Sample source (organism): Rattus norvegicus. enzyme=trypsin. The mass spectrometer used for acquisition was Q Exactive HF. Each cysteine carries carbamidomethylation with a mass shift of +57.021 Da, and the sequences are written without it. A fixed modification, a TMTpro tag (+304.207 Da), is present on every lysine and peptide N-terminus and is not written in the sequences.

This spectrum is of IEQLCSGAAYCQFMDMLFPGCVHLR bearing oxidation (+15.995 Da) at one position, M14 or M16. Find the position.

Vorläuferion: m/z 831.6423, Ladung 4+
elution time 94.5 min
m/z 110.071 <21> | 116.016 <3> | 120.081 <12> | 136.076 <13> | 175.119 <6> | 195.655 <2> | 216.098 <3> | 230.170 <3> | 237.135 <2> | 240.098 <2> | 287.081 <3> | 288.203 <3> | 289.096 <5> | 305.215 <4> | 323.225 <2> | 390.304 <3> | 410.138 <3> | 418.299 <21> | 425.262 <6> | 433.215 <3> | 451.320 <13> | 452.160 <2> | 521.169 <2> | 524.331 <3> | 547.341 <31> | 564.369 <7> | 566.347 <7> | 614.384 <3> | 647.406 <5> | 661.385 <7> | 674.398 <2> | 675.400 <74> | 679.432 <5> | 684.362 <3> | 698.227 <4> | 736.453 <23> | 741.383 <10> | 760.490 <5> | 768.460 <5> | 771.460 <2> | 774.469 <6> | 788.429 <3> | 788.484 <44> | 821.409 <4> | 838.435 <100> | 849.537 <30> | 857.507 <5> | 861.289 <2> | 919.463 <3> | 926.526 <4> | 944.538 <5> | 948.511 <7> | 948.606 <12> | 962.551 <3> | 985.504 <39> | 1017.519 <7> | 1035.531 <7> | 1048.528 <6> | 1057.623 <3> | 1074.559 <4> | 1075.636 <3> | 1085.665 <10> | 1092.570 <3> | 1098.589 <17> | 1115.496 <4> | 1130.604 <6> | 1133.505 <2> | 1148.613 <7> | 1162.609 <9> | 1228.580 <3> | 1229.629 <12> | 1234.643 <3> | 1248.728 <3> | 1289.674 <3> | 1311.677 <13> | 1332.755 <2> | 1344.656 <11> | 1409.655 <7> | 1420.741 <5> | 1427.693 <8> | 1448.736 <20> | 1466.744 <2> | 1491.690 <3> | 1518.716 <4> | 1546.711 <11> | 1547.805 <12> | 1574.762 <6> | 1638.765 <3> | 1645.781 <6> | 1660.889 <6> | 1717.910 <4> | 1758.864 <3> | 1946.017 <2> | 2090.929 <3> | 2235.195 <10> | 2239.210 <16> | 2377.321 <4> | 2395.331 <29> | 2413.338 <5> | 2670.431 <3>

The site of modification is M14; the peptide is IEQLCSGAAYCQFM(+15.99)DMLFPGCVHLR. Take y10+ at 1229.629 and y11+ at 1344.656: this evidence fits M14 and not M16.

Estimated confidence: high, 99%
Fragment ions: 110.071: H immonium; 120.081: F immonium; 136.076: Y immonium; 175.119: y1+; 216.098: int SGA; 237.135: int VH; 288.203: y2+; 289.096: int CQ; 305.215: tag ion; 390.304: a1+; 410.138: int FM(+15.99)D; 418.299: b1+; 425.262: y3+; 452.160: int YCQ; 524.331: y4+; 547.341: b2+; 647.406: a3+; 675.400: b3+; 684.362: y5+; 741.383: y6+; 760.490: a4+; 771.460: b4-NH3+; 788.484: b4+; 821.409: y7-NH3+; 838.435: y7+; 948.511: b5+; 985.504: y8+; 1074.559: b7-H2O+; 1092.570: b7+; 1098.589: y9+; 1229.629: y10+; 1234.643: b9+; 1344.656: y11+; 1427.693: y12-CH4SO+; 1491.690: y12+; 1574.762: y13-CH4SO+; 1638.765: y13+